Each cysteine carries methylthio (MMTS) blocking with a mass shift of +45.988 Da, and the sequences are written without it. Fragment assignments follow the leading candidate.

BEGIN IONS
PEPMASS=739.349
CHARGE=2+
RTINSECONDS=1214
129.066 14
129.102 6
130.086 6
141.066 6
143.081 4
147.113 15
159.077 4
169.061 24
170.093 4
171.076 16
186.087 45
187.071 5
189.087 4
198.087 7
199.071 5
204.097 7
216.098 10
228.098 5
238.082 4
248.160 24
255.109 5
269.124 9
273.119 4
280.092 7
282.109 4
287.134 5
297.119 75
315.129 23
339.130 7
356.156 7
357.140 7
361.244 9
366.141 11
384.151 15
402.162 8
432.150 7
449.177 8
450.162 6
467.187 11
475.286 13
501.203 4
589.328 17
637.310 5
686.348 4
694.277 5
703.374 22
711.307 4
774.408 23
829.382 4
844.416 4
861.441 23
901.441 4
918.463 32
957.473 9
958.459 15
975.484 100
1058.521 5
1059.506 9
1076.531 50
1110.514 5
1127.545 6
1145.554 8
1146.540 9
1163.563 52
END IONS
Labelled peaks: 147.113 (y1) | 248.160 (y2) | 361.244 (y3) | 475.286 (y4) | 589.328 (y5) | 703.374 (y6) | 774.408 (y7) | 861.441 (y8) | 918.463 (y9) | 975.484 (y10) | 1076.531 (y11) | 1163.563 (y12) | 187.071 (b2) | 315.129 (b3) | 402.162 (b4) | 129.102 (y1-H2O) | 130.086 (y1-NH3) | 686.348 (y6-NH3) | 844.416 (y8-NH3) | 901.441 (y9-NH3) | 957.473 (y10-H2O) | 958.459 (y10-NH3) | 1058.521 (y11-H2O) | 1059.506 (y11-NH3) | 1145.554 (y12-H2O) | 1146.540 (y12-NH3) | 637.310 (y13-H2O++) | 169.061 (b2-H2O) | 297.119 (b3-H2O) | 384.151 (b4-H2O) | 159.077 (a2) | 287.134 (a3) | 171.076 (internal ST-H2O) | 186.087 (internal GQ) | 189.087 (internal ST) | 198.087 (internal QS-H2O) | 216.098 (internal QS) | 255.109 (internal GQS-H2O) | 273.119 (internal GQS)
Proposed peptide: EGQSTGGSANNNLTK 0.99
Mods: none; Formula: C57H96N20O26; Calculated monoisotopic mass: 1476.6805 Da; Neutral mass: 1476.683 Da; Residues the ladder does not order: E1-G2

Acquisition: Organism(s): Marchantia polymorpha. Digest: trypsin. Instrument: Orbitrap Exploris 480; fragmentation: HCD.